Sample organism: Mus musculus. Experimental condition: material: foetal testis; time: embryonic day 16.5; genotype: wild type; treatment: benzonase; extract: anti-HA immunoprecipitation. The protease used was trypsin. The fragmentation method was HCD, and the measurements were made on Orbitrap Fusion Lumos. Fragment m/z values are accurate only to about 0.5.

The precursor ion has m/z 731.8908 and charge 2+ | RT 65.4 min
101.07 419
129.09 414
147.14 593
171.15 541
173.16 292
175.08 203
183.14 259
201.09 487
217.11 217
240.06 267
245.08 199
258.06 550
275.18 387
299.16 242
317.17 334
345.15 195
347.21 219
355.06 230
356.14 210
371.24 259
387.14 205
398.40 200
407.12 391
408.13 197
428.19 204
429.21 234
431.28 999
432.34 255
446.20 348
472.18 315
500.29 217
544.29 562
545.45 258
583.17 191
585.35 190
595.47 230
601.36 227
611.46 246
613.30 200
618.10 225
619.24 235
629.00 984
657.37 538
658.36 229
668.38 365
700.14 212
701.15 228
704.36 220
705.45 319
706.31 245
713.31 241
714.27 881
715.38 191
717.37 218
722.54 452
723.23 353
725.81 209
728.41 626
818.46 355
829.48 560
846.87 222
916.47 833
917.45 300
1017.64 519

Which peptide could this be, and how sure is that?
TSQETSTALLGVQK (99%)

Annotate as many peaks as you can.
147.14	y1
275.18	y2
431.28	y4
544.29	y5
657.37	y6
728.41	y7
829.48	y8
916.47	y9
1017.64	y10
317.17	b3
446.20	b4
129.09	y1-H2O
171.15	b2-H2O
299.16	b3-H2O
428.19	b4-H2O
429.21	b4-NH3
717.37	b7-H2O
723.23	p-H2O²⁺
432.34	y4 13C
545.45	y5 13C
658.36	y6 13C
917.45	y9 13C

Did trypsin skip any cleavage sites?
It has none.